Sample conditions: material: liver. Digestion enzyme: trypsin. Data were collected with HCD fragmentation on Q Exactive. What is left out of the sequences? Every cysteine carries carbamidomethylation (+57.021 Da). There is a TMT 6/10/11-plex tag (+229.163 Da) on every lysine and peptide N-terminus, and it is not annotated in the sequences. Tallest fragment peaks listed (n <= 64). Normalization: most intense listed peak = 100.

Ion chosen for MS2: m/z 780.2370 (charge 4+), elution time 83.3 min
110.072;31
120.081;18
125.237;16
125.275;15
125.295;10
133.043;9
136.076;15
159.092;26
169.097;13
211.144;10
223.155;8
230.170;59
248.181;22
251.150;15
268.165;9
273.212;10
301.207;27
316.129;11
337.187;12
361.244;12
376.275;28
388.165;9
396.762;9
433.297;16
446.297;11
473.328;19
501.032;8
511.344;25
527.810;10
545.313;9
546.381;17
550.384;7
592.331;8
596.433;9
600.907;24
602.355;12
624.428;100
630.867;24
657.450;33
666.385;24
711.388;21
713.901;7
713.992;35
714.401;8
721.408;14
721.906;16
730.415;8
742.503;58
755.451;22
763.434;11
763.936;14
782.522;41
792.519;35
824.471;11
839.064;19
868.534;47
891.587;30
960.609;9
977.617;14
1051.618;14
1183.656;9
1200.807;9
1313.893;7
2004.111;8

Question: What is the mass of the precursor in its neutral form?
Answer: It is 3116.919 Da, since (m/z − 1.00728) × 4 gives that value.

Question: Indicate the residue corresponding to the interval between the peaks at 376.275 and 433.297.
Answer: The step is 57.022; glycine (G) has residue mass 57.021 and matches it.

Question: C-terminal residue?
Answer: The residue is lysine (K).

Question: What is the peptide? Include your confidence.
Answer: APLLPAVCINYLHLITKPVLGK (confidence 0.99)

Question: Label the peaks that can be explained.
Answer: 110.072 (imm(H)); 133.043 (imm(C(cam))); 136.076 (imm(Y)); 169.097 (internal-PA); 211.144 (internal-PL); 223.155 (internal-LH-CO); 230.170 (intact tag); 251.150 (internal-LH); 268.165 (internal-PAV); 273.212 (a1); 301.207 (b1); 376.275 (y1); 388.165 (internal-CIN); 433.297 (y2); 511.344 (b3); 546.381 (y3); 550.384 (y6++); 596.433 (a4); 600.907 (y7++); 624.428 (b4); 657.450 (y8++); 713.992 (y9++); 742.503 (y5); 782.522 (y10++); 792.519 (b6); 839.064 (y11++); 891.587 (b7); 977.617 (y13++); 1051.618 (b8); 1200.807 (y7); 1313.893 (y8)

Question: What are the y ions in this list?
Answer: y1, y2, y3, y5, y6, y7, y8, y9, y10, y11 and y13.